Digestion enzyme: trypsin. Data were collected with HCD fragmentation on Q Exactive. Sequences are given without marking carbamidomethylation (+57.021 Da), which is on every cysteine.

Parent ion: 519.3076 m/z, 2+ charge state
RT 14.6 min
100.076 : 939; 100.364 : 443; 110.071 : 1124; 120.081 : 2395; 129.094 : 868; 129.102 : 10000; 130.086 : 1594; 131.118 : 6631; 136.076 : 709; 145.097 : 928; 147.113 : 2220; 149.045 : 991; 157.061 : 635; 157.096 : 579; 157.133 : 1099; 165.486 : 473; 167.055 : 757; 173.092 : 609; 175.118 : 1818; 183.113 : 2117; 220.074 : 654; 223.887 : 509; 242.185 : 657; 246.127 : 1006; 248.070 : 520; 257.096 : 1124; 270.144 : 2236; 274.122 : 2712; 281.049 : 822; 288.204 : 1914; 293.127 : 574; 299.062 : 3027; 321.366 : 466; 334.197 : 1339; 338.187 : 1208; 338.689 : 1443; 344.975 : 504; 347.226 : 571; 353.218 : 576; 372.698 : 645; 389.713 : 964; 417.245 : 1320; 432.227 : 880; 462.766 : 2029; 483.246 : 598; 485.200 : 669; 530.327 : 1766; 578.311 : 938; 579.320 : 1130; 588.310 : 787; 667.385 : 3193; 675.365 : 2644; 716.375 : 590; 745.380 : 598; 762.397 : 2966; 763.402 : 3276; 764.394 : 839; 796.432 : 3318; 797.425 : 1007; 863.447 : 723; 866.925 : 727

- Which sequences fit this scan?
  KIEEHILR
Confidence in the match: 90%

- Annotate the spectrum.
    175.118 y(1) +R
  288.204 y(2) +L
  667.385 y(5) +EHI
  334.197 y(5)++
  796.432 y(6) +E
  242.185 b(2) +KI
  389.713 y(6)-H2O++
  353.218 b(3)-H2O
  483.246 b(4)-NH3
  110.071 imm(H)
Probably mixed in: LCSPGSSSIK, charge 2, m/z 518.26; its peaks: y(1) 147.113, b(2) 274.122, y(3) 347.226, y(6) 578.311, y(7) 675.365, y(8) 762.397